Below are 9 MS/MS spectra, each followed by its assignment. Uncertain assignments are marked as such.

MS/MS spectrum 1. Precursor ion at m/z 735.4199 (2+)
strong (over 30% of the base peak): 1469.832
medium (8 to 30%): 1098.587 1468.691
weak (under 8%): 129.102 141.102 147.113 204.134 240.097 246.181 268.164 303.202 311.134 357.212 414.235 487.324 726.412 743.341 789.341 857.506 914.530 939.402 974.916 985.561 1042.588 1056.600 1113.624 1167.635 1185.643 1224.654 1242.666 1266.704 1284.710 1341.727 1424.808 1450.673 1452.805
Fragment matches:
  147.113 y1
  246.181 y2
  487.324 y4
  857.506 y7
  985.561 y8
  1056.600 y9
  1185.643 y10
  1284.710 y11
  414.235 b3
  726.412 b6
  1224.654 b10
  129.102 y1-H2O
  357.212 y3-NH3
  1167.635 y10-H2O
  1266.704 y11-H2O
  268.164 b2-NH3
  1469.832 parent
Sequence: (+57.02)-KVEAQLQELQVK
How sure: 35%
Measured neutral mass: 1468.825 Da

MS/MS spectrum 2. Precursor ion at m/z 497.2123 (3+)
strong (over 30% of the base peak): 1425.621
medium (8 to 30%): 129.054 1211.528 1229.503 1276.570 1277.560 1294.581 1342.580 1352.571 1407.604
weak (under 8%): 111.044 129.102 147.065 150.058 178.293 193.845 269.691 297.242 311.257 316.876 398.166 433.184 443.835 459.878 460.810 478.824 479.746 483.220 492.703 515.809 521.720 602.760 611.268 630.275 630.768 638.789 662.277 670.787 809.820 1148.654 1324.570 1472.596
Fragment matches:
  150.058 y1
  1229.503 y10
  1342.580 y11
  1211.528 b10
  1324.570 y11-H2O
  1276.570 b11-CH4SO
Sequence: M(+15.99)LDQTLLDLNEM with a calcium ion in place of two protons (+37.947 Da) (unlocalised)
How sure: 35%
Measured neutral mass: 1488.615 Da

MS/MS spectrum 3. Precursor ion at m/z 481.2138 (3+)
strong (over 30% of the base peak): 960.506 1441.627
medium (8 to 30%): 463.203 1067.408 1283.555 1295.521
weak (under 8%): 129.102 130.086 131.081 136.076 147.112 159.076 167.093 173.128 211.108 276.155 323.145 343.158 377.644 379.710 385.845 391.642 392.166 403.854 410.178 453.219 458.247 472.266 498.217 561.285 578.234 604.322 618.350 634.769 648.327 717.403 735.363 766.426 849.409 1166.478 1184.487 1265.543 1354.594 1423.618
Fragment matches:
  147.112 y1
  276.155 y2
  561.285 y5
  1184.487 y10
  1283.555 y11
  1354.594 y12
  159.076 b2
  391.642 b7²⁺
  1067.408 b10
  1166.478 b11
  1295.521 b12
  129.102 y1-H2O
  130.086 y1-NH3
  1265.543 y11-H2O
  131.081 a2
  1441.627 parent
  136.076 immonium Y
Sequence: SAVGHEYVADVEK, carrying a calcium ion in place of two protons (+37.947 Da) at an undetermined site
How sure: 90%
Measured neutral mass: 1440.620 Da

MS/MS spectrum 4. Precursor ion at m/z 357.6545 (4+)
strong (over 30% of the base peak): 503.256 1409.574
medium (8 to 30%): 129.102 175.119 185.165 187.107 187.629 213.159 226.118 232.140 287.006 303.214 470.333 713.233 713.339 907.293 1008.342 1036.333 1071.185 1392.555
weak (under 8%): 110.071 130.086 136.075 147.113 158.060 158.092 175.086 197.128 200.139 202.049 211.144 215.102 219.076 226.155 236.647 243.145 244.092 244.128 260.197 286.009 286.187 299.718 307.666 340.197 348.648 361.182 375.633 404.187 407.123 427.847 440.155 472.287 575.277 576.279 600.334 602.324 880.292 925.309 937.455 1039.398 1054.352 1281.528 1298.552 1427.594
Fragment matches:
  175.119 y1
  303.214 y2
  187.629 y3²⁺
  1298.552 y10
  925.309 b7
  1054.352 b8
  158.092 y1-NH3
  286.187 y2-NH3
  243.145 y4-H2O²⁺
  307.666 y5-H2O²⁺
  1039.398 y8-H2O
  1281.528 y10-NH3
  907.293 b7-H2O
  1036.333 b8-H2O
  1427.594 parent
Sequence: EQLEEEEEAKR, carrying a calcium ion in place of two protons (+37.947 Da) at an undetermined site
How sure: 90%
Measured neutral mass: 1426.589 Da

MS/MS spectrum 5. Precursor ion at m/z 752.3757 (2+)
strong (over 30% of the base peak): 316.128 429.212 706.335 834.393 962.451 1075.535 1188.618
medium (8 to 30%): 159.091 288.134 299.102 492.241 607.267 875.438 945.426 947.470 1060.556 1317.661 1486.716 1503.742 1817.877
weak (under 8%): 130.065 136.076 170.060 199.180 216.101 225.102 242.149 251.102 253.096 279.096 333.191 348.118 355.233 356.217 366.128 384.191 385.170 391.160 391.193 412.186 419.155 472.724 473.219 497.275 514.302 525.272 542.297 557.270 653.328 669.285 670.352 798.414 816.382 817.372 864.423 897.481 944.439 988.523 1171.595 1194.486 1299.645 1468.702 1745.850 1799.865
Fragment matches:
  391.193 y3
  492.241 y4
  607.267 y5
  706.335 y6
  834.393 y7
  962.451 y8
  1075.535 y9
  1188.618 y10
  1317.661 y11
  316.128 b2
  429.212 b3
  542.297 b4
  670.352 b5
  798.414 b6
  897.481 b7
  816.382 y7-H2O
  817.372 y7-NH3
  944.439 y8-H2O
  945.426 y8-NH3
  472.724 y8-H2O²⁺
  473.219 y8-NH3²⁺
  1171.595 y10-NH3
  1299.645 y11-H2O
  653.328 b5-NH3
  288.134 a2
  514.302 a4
  1503.742 parent
  242.149 internal LQ
  355.233 internal LLQ
  356.217 internal ELL
  159.091 immonium W
Sequence: WELLQQVDTS(+27.99)TR
How sure: 50%
Other contenders: WELLQQVDTST(+27.99)R (35%)
Measured neutral mass: 1502.737 Da

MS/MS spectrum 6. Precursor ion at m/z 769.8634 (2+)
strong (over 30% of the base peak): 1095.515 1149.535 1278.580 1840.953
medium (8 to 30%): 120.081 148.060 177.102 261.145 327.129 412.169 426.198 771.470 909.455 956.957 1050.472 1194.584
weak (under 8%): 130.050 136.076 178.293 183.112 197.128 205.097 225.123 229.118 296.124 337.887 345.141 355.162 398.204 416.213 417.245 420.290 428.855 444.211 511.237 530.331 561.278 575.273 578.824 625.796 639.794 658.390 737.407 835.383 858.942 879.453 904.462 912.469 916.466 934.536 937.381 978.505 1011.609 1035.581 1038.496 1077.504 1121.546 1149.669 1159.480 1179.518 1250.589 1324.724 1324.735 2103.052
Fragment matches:
  148.060 y1
  261.145 y2
  412.169 y3
  511.237 y4
  737.407 y6
  909.455 y8
  1038.496 y9
  1095.515 y10
  1194.584 y11
  345.141 b4
  444.211 b5
  1278.580 b13
  130.050 y1-H2O
  1077.504 y10-H2O
  327.129 b4-H2O
  426.198 b5-H2O
  416.213 a5
  1250.589 a13
  229.118 internal DL
Sequence: AGDTVGEGDLLVELE with a sodium ion in place of a proton (+21.982 Da) (unlocalised)
How sure: 90%
Measured neutral mass: 1537.712 Da

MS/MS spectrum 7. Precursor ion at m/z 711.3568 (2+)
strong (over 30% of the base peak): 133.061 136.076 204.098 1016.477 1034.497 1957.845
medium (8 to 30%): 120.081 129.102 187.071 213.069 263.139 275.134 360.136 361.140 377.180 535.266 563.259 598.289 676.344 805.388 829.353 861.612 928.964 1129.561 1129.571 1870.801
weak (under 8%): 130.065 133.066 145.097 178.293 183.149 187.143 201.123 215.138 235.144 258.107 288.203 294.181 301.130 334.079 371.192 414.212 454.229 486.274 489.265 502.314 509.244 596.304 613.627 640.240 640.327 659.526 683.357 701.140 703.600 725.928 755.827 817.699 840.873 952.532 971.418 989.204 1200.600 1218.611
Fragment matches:
  133.061 y1
  204.098 y2
  275.134 y3
  489.265 y5
  263.139 b2
  377.180 b3
  563.259 b4
  676.344 b5
  805.388 b6
  1034.497 b8
  1218.611 b10
  187.071 y2-NH3
  258.107 y3-NH3
  371.192 y4-NH3
  1016.477 b8-H2O
  1129.571 b9-H2O
  1200.600 b10-H2O
  235.144 a2
  535.266 a4
  187.143 internal TI-CO
  215.138 internal TI
  301.130 internal NW
  414.212 internal NWI
  136.076 immonium Y
Sequence: YVNWIQ(+0.98)QTIAAN
How sure: 95%
Calculated mass: 1420.6987 Da | Share of listed intensity explained: 59% | Measured neutral mass: 1420.699 Da

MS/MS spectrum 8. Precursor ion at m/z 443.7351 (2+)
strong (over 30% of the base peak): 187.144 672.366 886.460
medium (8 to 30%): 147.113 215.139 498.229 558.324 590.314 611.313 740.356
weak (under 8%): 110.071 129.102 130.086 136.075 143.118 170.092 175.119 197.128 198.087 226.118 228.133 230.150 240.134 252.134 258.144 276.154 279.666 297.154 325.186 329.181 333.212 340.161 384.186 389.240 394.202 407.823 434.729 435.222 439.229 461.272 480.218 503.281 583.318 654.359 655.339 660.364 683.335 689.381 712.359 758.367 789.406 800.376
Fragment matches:
  147.113 y1
  276.154 y2
  389.240 y3
  503.281 y4
  590.314 y5
  689.381 y6
  198.087 b2
  297.154 b3
  384.186 b4
  498.229 b5
  611.313 b6
  740.356 b7
  129.102 y1-H2O
  130.086 y1-NH3
  258.144 y2-H2O
  480.218 b5-H2O
  170.092 a2
  583.318 a6
  712.359 a7
  434.729 parent-H2O²⁺
  435.222 parent-NH3²⁺
  886.460 parent
Sequence: QS(-18.01)VSNLEK
How sure: 85%
Calculated mass: 885.4556 Da | Share of listed intensity explained: 56% | Measured neutral mass: 885.456 Da

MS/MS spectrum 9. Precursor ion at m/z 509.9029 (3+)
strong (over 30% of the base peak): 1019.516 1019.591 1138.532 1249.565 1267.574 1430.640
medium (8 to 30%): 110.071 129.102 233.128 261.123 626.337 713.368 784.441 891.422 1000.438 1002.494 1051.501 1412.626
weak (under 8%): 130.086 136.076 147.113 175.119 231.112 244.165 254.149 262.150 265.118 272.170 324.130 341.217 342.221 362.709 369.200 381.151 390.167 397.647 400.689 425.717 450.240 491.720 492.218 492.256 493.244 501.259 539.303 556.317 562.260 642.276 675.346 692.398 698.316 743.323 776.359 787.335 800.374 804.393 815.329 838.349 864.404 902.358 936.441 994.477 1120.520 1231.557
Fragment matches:
  175.119 y1
  369.200 y3
  539.303 y5
  626.337 y6
  713.368 y7
  425.717 y8²⁺
  994.477 y10
  1051.501 y11
  1138.532 y12
  1267.574 y13
  1430.640 y14
  261.123 b2
  390.167 b3
  815.329 b8
  902.358 b9
  1120.520 y12-H2O
  1249.565 y13-H2O
  1412.626 y14-H2O
  233.128 a2
  787.335 a8
  110.071 immonium H
  136.076 immonium Y
Sequence: PYESGSGHSSGLGHR
How sure: 99%
Calculated mass: 1526.6862 Da | Share of listed intensity explained: 49% | Measured neutral mass: 1526.687 Da

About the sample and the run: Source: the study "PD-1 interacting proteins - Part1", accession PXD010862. Source organism: Mus musculus. Proteins were digested with trypsin. The peptides were measured on Orbitrap Fusion Lumos. Fragments with a clear isotope pattern were recalculated as singly charged ions.